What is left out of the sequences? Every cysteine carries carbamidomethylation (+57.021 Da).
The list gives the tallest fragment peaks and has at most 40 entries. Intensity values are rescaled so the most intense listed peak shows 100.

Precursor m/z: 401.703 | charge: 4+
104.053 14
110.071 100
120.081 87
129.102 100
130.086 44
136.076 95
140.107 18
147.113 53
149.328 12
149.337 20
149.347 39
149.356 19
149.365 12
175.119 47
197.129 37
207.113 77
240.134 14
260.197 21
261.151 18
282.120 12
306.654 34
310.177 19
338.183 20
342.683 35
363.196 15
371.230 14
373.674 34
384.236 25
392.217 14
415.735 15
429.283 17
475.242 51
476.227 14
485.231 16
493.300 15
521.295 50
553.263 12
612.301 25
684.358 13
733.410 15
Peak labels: 147.113 (y1), 260.197 (y2), 733.410 (y6), 415.735 (y7 2+), 129.102 (y1-H2O), 130.086 (y1-NH3), 371.230 (y3-H2O), 207.113 (b2-H2O), 282.120 (b5-NH3 2+), 197.129 (a2), 684.358 (int PSEKEI), 104.053 (imm. M), 110.071 (imm. H)
Top candidate: [-17.0265]-QLMHSGHPSEKEIK [fairly high]
Modified residues: cyclisation to pyroglutamate on the N-terminus | Molecular formula: C69H110N20O22S | Matched intensity: 40% | Protein's organism: Homo sapiens | Precursor neutral mass: 1602.783 Da | Residues whose order the peaks leave open: Q1-H7, S9-E12

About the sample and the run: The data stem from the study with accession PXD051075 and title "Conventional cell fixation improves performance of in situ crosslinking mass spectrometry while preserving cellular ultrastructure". Species listed for the study: Escherichia coli and Homo sapiens. Sample details: strain: A549; material: cells; treatment: no fixation; dose: 1 mM labeling reagent; time: 30 min labeling; medium: Ham's F-12K with 10% FBS. The proteins underwent trypsin digestion. Instrument: Orbitrap Eclipse; fragmentation: HCD.